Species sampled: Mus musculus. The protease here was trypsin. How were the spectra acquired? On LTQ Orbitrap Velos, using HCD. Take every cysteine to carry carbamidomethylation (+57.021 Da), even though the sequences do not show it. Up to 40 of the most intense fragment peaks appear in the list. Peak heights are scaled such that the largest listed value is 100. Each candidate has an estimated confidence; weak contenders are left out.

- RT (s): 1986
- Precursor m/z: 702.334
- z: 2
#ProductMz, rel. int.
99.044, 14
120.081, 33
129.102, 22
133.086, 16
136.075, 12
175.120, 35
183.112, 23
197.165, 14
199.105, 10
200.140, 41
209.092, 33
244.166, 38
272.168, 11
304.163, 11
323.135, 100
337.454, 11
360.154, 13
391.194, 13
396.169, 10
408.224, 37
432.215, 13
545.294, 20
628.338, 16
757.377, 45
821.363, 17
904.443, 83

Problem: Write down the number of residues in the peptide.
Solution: 11 residues long.

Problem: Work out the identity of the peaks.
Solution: {"y1 +R": 175.120, "y2 +E": 304.163, "y3 +Q": 432.215, "y4 +L": 545.294, "y6 +EM[+15.9949]": 821.363, "b2 +[-17.0265]-QP": 209.092, "b3 +N": 323.135, "y5-CH4SO": 628.338, "y6-CH4SO": 757.377, "y7-CH4SO": 904.443, "immonium F": 120.081}

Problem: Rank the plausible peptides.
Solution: [-17.0265]-QPNIFEM[+15.9949]LQER - firm

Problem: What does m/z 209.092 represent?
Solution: m/z 209.092: b2, the first 2 residues (QP), charge 1+.